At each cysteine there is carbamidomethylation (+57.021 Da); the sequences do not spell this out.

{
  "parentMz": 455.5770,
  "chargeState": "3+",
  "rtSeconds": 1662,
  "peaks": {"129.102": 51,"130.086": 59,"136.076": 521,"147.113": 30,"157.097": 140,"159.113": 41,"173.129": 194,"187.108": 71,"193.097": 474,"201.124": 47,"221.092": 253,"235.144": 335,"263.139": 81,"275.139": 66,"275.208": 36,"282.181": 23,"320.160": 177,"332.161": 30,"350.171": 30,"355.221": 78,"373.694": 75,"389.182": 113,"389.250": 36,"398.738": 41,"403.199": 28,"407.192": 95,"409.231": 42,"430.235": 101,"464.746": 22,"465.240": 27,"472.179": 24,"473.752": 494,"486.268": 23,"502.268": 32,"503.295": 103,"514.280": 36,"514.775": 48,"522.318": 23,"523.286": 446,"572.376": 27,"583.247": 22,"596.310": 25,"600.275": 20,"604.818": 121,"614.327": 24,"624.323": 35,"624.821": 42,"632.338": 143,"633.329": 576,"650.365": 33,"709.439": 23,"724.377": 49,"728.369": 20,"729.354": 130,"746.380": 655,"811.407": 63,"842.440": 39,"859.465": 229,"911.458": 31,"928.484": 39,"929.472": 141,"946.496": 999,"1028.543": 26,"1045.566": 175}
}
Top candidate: VGYVSINENNKK (0.99)
Matched intensity: 91%
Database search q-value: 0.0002
From protein: Reductive dehalogenase (CVH13_01062, A0A2J1DWK1)
Protein positions: 193-204
Neutral mass: 1363.709 Da
Stretches of unproven order: none
Peak identities: y1 at 147.113, y2 at 275.208, y3 at 389.250, y4 at 503.295, y5 at 632.338, y6 at 746.380, y6^2+ at 373.694, y7 at 859.465, y7^2+ at 430.235, y8 at 946.496, y8^2+ at 473.752, y9 at 1045.566, y9^2+ at 523.286, y10^2+ at 604.818, y11^2+ at 633.329, b2 at 157.097, b3 at 320.160, y1-NH3 at 130.086, y4-NH3 at 486.268, y5-H2O at 614.327, y6-H2O at 728.369, y6-NH3 at 729.354, y7-NH3 at 842.440, y8-H2O at 928.484, y8-NH3 at 929.472, y8-H2O^2+ at 464.746, y8-NH3^2+ at 465.240, y9-NH3 at 1028.543, y9-H2O^2+ at 514.280, y9-NH3^2+ at 514.775, y10-NH3^2+ at 596.310, y11-H2O^2+ at 624.323, y11-NH3^2+ at 624.821, a2 at 129.102, int(VS-CO) at 159.113, int(SI-CO) at 173.129, int(VS) at 187.108, int(GY-CO) at 193.097, int(SI) at 201.124, int(GY) at 221.092, int(YV-CO) at 235.144, int(YV) at 263.139, int(YVS-H2O) at 332.161, int(YVS) at 350.171, int(GYVS) at 407.192, int(NENN) at 472.179, immonium Y at 136.076

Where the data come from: Sample: Dehalococcoides mccartyi CBDB1. Conditions of this sample: strain: CBDB1; material: cells; medium: carbonate-buffered synthetic medium with acetate, hydrogen and 1,2,3-trichlorobenzene. For digestion, trypsin was used.